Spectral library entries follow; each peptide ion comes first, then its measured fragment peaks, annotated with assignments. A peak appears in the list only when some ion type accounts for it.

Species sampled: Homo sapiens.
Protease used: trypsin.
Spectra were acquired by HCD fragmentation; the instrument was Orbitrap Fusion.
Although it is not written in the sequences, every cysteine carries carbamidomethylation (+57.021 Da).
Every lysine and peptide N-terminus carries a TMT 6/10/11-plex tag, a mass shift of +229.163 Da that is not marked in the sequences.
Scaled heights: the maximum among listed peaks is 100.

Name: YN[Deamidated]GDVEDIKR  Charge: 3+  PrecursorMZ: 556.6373
136.075 14 Imm-Y
158.092 9 y1-NH3
175.118 47 y1
229.117 6 int(VE)
230.169 100 cleaved tag
323.233 71 y3^2+
365.239 10 a1
380.744 25 y4^2+
393.233 16 b1
480.264 6 a2
494.802 66 y6^2+
508.258 65 b2
515.350 19 y2-NH3
565.274 8 b3
580.824 47 y8^2+
629.833 6 y9-NH3^2+
638.338 26 y9^2+
680.308 55 b4
743.455 5 y4-NH3
747.387 13 b9^2+
779.373 10 b5
908.425 5 b6
1023.433 24 b7
1160.660 6 y8
Confidence: very strong, 99%